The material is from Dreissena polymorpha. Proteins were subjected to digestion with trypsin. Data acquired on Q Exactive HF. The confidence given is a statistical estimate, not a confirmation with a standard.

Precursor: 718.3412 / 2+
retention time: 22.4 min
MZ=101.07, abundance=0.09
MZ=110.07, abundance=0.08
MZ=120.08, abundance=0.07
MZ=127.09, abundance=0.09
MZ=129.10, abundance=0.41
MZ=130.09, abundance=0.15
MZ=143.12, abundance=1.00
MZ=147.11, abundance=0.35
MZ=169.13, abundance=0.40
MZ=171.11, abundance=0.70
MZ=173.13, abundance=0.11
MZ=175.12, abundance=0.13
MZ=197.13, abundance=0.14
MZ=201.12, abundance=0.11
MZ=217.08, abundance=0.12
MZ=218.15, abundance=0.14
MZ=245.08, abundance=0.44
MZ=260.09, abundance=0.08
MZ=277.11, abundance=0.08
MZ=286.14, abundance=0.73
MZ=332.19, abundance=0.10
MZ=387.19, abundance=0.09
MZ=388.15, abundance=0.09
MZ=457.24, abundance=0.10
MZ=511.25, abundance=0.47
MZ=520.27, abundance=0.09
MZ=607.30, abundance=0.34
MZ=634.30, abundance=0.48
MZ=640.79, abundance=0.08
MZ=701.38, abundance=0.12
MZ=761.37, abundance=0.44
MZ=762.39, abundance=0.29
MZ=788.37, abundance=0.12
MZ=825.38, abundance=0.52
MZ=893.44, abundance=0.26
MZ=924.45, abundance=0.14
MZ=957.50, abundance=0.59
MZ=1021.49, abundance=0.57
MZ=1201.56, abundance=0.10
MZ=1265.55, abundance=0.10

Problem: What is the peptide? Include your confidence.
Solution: AVDEPVAM(ox)SSTGQK, secure

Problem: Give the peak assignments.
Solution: 101.07 (Q immonium), 129.10 (y1-H2O), 130.09 (y1-NH3), 143.12 (a2), 147.11 (y1), 169.13 (int PV-CO), 171.11 (b2), 197.13 (int PV), 217.08 (int DE-CO), 245.08 (int DE), 286.14 (b3), 332.19 (y3), 511.25 (y10²⁺), 520.27 (y5), 607.30 (y6), 761.37 (y8-CH4SO), 825.38 (y8), 924.45 (y9), 957.50 (y10-CH4SO), 1021.49 (y10), 1201.56 (y12-CH4SO)

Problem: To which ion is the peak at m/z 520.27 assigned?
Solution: You are looking at y5 at m/z 520.27, which corresponds to the last 5 residues (STGQK), charge 1+.

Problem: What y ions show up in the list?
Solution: y1, y3, y5, y6, y8, y9 and y10.